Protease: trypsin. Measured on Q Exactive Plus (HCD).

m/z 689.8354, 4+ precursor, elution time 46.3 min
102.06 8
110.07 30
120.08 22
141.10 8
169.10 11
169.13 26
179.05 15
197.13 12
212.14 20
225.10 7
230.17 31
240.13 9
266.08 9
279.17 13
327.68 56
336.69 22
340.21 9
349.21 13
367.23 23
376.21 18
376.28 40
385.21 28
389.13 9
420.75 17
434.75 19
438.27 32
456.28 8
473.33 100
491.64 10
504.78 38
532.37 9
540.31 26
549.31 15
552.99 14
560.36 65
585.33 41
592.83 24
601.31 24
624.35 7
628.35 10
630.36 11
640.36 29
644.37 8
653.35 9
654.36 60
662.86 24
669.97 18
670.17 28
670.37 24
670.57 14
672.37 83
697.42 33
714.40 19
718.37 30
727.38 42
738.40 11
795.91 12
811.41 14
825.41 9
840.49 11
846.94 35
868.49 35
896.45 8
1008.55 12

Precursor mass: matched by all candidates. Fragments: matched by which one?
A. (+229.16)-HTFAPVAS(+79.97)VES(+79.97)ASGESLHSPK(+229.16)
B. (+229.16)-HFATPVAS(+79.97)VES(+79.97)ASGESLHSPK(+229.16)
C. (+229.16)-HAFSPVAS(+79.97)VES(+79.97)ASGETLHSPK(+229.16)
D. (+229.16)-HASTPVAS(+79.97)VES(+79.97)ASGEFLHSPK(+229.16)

Answer C: (+229.16)-HAFSPVAS(+79.97)VES(+79.97)ASGETLHSPK(+229.16). Matched b and y ions stand at 6 for A, 7 for B, 17 for C and 7 for D.

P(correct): 98%
Peaks accounted for:
| m/z | ion |
|---|---|
| 102.06 | immonium E |
| 110.07 | immonium H |
| 120.08 | immonium F |
| 169.13 | int(PV-CO) |
| 197.13 | int(PV) |
| 225.10 | int(HS) |
| 230.17 | tag ion |
| 327.68 | b4-H2O++ |
| 336.69 | b4++ |
| 340.21 | y4-H2O++ |
| 349.21 | y4++ |
| 367.23 | b1 |
| 376.21 | b5-H2O++ |
| 376.28 | y1 |
| 385.21 | b5++ |
| 434.75 | b6++ |
| 438.27 | b2 |
| 456.28 | y6++ |
| 473.33 | y2 |
| 504.78 | b8-H3PO4++ |
| 549.31 | y8++ |
| 560.36 | y3 |
| 585.33 | b3 |
| 592.83 | y9++ |
| 628.35 | y10++ |
| 644.37 | a4 |
| 654.36 | b4-H2O |
| 662.86 | y11-H3PO4++ |
| 672.37 | b4 |
| 697.42 | y4 |
| 727.38 | y12-H3PO4++ |
| 840.49 | a6 |
| 868.49 | b6 |
| 1008.55 | b8-H3PO4 |